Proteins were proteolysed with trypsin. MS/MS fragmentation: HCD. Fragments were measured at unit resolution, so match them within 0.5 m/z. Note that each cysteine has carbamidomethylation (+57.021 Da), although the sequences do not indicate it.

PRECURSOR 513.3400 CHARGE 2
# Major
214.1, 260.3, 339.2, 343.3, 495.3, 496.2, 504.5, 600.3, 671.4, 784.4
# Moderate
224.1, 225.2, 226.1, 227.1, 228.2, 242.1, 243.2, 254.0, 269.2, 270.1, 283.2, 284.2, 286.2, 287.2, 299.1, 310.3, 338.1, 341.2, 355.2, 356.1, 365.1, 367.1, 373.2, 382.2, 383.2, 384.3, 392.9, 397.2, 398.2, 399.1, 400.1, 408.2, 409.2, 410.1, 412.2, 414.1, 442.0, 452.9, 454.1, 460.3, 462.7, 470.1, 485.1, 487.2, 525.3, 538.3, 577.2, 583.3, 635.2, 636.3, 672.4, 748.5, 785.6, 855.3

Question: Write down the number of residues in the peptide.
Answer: Residue count: 9.

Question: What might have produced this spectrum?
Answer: QIIAINIIK - near certain, 99%

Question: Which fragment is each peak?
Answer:
214.1 → a2
224.1 → b2-H2O
242.1 → b2
260.3 → y2
338.1 → b3-NH3
355.2 → b3
373.2 → y3
392.9 → y7^2
408.2 → b4-H2O
409.2 → b4-NH3
487.2 → y4
504.5 → prec-H2O^2
600.3 → y5
635.2 → b6-H2O
671.4 → y6
672.4 → y6 M+1
748.5 → b7-H2O
784.4 → y7
785.6 → y7 M+1

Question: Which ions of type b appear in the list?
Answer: b2 and b3.

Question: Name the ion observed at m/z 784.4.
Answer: m/z 784.4 = y7; the last 7 residues (IAINIIK), charge 1+.

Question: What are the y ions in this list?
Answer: y2, y3, y4, y5, y6 and y7.

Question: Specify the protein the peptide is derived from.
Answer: SPbeta prophage-derived uncharacterized protein YopI (yopI, O31929), residues 134 to 142.